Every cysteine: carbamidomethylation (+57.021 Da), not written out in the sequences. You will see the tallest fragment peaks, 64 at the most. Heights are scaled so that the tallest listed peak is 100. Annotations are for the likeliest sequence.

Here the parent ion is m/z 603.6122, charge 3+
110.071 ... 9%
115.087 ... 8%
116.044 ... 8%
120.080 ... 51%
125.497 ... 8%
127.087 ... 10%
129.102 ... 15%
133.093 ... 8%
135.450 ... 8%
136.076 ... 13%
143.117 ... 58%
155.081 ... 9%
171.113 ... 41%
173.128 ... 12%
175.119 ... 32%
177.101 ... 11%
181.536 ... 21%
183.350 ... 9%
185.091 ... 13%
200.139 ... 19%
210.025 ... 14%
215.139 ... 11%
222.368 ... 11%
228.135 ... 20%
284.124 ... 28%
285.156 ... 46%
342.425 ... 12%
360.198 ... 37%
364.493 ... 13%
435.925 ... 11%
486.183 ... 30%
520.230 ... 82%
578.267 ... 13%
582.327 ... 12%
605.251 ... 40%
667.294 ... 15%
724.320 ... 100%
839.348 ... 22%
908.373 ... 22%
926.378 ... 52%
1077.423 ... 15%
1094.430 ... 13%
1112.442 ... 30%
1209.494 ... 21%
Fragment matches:
| m/z | ion |
|---|---|
| 724.320 | y6 |
| 520.230 | y4 |
| 143.117 | a2 |
| 926.378 | y8 |
| 120.080 | imm(F) |
| 285.156 | b3 |
| 171.113 | b2 |
| 605.251 | y11 2+ |
| 360.198 | y3 |
| 175.119 | y1 |
| 486.183 | internal PGESD |
| 1112.442 | y10 |
| 284.124 | internal PGE |
| 908.373 | y8-H2O |
| 839.348 | y7 |
| 1209.494 | y11 |
| 228.135 | internal LN |
| 200.139 | internal LN-CO |
| 667.294 | y5 |
| 1094.430 | y10-H2O |
| 582.327 | b6-H2O |
| 215.139 | internal LT |
| 127.087 | internal PG-CO |
| 155.081 | internal PG |
Possible sequences:
1) GLNLTTPGESDGFCANR 0.99
Formula: C74H117N23O28S
Explained intensity: 78%
Bond coverage: 11 of 16
Protein: Coronin-7 (Coro7, Q9D2V7)
Order taken from the database: G1-L2, L4-T6, G8-E9, A15-N16

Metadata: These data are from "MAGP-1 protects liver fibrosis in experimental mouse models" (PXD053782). Sample from Mus musculus. Recorded for this sample: material: liver extracellular matrix scaffold; genotype: wild type (Mfap2+/+ littermate); treatment: carbon tetrachloride (CCl4) injection; time: 8 weeks of CCl4; extract: decellularized insoluble matrix, in-solution digest. The proteins were cleaved with trypsin. Fragmentation: HCD; instrument: LTQ Orbitrap Elite.